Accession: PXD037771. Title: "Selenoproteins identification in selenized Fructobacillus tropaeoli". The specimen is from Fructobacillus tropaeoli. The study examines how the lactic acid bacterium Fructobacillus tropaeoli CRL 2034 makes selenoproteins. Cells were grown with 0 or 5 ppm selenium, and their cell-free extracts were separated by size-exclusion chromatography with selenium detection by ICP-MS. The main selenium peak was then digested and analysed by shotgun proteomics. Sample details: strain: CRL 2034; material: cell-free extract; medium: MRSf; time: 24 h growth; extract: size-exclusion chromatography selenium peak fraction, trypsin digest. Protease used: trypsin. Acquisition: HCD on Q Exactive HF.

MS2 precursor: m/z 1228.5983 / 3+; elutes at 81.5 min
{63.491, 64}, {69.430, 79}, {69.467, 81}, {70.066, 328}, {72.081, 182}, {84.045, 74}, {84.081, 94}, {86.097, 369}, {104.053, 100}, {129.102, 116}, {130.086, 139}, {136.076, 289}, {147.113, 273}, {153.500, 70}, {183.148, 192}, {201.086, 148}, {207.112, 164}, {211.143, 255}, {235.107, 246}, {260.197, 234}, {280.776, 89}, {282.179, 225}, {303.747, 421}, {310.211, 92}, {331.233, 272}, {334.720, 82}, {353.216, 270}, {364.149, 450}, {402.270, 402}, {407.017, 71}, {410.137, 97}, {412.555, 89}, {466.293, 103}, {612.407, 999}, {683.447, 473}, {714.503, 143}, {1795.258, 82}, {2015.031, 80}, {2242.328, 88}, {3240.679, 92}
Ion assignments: 147.113 [y1], 260.197 [y2], 331.233 [y3], 402.270 [y4], 612.407 [y6], 683.447 [y7], 235.107 [b2], 364.149 [b3], 129.102 [y1-H2O], 130.086 [y1-NH3], 207.112 [a2], 183.148 [int(PL-CO)], 201.086 [int(EA)], 211.143 [int(PL)], 282.179 [int(APL)], 310.211 [int(PLV)], 353.216 [int(APIA)], 410.137 [int(YMD)], 70.066 [imm P], 72.081 [imm V], 84.045 [imm E-H2O], 84.081 [imm K-NH3], 86.097 [imm L/I], 104.053 [imm M], 136.076 [imm Y]
Possible identities:
1. SFEIMNQADEAPLVAEYMDSIDSTETLAPIAALK (about even, 60%)